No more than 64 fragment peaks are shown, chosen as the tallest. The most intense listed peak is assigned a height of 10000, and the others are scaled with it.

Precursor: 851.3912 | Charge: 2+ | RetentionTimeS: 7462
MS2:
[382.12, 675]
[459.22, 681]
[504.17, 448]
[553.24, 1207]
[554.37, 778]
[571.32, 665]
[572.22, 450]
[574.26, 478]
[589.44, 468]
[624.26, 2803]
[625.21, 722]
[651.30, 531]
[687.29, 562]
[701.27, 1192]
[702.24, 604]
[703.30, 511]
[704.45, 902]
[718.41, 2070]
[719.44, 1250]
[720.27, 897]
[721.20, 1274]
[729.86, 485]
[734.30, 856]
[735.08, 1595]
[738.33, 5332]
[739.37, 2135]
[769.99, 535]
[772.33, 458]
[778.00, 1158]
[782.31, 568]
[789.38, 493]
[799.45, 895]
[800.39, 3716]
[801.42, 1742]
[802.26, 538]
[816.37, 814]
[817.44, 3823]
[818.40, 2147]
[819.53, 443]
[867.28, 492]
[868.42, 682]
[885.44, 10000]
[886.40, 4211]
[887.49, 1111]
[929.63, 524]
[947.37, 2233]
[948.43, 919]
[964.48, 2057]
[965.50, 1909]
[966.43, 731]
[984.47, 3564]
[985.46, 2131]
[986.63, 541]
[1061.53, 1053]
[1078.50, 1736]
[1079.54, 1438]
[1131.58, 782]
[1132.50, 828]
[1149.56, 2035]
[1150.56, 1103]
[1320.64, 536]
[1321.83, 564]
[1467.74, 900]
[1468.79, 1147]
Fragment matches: 382.12 = y3 | 624.26 = y6 | 738.33 = y7 | 885.44 = y8 | 984.47 = y9 | 571.32 = b5 | 718.41 = b6 | 817.44 = b7 | 964.48 = b8 | 1078.50 = b9 | 1149.56 = b10 | 1320.64 = b12 | 1467.74 = b13 | 721.20 = y7-NH3 | 867.28 = y8-H2O | 868.42 = y8-NH3 | 701.27 = b6-NH3 | 799.45 = b7-H2O | 800.39 = b7-NH3 | 947.37 = b8-NH3 | 1061.53 = b9-NH3 | 1132.50 = b10-NH3 | 789.38 = a7 | 553.24 = y5 or b5-H2O | 625.21 = y6 M+1 | 702.24 = b6-NH3 M+1 | 719.44 = b6 M+1 | 739.37 = y7 M+1 | 801.42 = b7-NH3 M+1 | 818.40 = b7 M+1 | 886.40 = y8 M+1 | 948.43 = b8-NH3 M+1 | 985.46 = y9 M+1 | 1079.54 = b9 M+1 | 1150.56 = b10 M+1
Likeliest peptide: ILDDNFVFNAGNFSE
Reliability: 0.99
Other possibilities: none found
Intensity explained: 76%; Backbone bonds with an ion: 8 of 14; Residues the ladder does not order: I1-N5, G11-N12, S14-E15

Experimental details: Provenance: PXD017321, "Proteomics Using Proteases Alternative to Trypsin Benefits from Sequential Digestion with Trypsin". The sample was taken from Schizosaccharomyces pombe OY26. The study compares proteases alternative to trypsin (elastase, AspN, GluC, chymotrypsin, proteinase K), alone or in sequential digestion with trypsin, for protein identification and sequence coverage in fission yeast whole cell lysates. The runs deposited here are replicate digests of one lysate with AspN or GluC. The sample: strain: oy26; material: whole cell lysate; extract: in-gel digest with GluC. Protease: Glu-C. MS instrument: LTQ Orbitrap Elite | fragmentation: CID. Expect fragment mass errors of up to 0.5 m/z.